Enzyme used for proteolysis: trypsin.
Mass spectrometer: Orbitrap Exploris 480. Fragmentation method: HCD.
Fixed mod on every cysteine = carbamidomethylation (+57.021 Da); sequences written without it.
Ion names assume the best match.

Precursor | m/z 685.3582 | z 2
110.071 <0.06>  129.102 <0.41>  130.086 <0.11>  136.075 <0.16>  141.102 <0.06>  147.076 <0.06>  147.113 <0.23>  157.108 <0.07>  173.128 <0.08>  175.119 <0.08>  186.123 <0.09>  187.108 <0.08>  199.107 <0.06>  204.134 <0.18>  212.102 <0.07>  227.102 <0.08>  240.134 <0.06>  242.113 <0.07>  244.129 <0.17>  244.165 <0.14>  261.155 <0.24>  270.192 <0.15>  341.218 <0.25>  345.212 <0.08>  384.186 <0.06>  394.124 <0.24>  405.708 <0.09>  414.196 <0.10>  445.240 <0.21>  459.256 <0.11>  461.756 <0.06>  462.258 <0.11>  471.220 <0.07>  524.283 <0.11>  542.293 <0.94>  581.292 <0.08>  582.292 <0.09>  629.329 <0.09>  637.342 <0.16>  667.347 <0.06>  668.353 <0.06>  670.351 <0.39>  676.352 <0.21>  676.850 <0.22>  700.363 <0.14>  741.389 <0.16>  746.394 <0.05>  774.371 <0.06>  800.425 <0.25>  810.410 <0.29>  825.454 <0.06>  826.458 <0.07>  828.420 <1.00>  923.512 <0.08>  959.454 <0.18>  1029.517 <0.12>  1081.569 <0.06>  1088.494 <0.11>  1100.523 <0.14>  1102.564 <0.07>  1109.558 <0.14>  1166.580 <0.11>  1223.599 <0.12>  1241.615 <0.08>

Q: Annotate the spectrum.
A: [(147.113, "y1"), (204.134, "y2"), (261.155, "y3"), (445.240, "y5"), (542.293, "y6"), (629.329, "y7"), (700.363, "y8"), (1100.523, "y12"), (270.192, "b2"), (670.351, "b6"), (741.389, "b7"), (828.420, "b8"), (1109.558, "b11"), (1166.580, "b12"), (1223.599, "b13"), (129.102, "y1-H2O"), (130.086, "y1-NH3"), (186.123, "y2-H2O"), (187.108, "y2-NH3"), (244.129, "y3-NH3"), (524.283, "y6-H2O"), (810.410, "b8-H2O"), (405.708, "b8-H2O 2+"), (800.425, "a8"), (1081.569, "a11"), (676.352, "parent-H2O 2+"), (676.850, "parent-NH3 2+"), (242.113, "int. PSG")]

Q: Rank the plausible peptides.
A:
  RIPSTDASPPSGGK (very strong)

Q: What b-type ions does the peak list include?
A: b2, b6, b7, b8, b11, b12 and b13.